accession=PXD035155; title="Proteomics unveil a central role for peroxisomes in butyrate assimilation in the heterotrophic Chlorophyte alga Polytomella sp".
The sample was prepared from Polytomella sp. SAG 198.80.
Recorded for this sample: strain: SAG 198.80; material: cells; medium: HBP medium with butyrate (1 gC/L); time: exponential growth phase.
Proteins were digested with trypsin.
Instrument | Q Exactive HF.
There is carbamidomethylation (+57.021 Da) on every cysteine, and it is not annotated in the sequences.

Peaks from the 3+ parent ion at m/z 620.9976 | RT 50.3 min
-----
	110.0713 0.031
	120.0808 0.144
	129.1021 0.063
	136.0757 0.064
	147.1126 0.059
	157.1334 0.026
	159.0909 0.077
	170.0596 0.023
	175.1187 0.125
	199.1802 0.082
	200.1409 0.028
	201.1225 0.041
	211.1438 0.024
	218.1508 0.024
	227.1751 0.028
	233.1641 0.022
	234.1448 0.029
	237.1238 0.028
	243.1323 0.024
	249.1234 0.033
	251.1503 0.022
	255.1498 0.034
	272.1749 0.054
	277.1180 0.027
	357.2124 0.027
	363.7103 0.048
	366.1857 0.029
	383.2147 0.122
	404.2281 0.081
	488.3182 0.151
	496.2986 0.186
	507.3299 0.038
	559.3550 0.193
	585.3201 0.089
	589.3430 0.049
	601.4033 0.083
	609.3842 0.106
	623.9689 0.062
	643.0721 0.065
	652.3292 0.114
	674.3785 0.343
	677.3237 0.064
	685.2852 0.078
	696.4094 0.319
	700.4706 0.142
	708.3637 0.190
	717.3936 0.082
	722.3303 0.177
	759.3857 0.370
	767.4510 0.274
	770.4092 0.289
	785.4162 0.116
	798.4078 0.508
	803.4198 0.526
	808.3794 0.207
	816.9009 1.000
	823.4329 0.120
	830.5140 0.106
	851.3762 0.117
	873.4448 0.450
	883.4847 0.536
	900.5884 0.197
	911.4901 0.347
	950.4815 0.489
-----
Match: SRPELSQLFEDASLLR
Reliability: 0.90
Other candidates: -
Chemical formula: C81H133N23O27; Precursor error: -1.7 ppm; Bond coverage: 7 of 15; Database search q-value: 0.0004; Observed mass: 1859.971 Da
Fragment annotation: 120.0808 -> imm F, 175.1187 -> y1, 488.3182 -> y4, 559.3550 -> y5, 652.3292 -> b6-H2O, 674.3785 -> y6, 722.3303 -> b13-NH3²⁺, 770.4092 -> a7, 785.4162 -> y7-H2O, 798.4078 -> b7, 803.4198 -> y7, 911.4901 -> b8, 950.4815 -> y8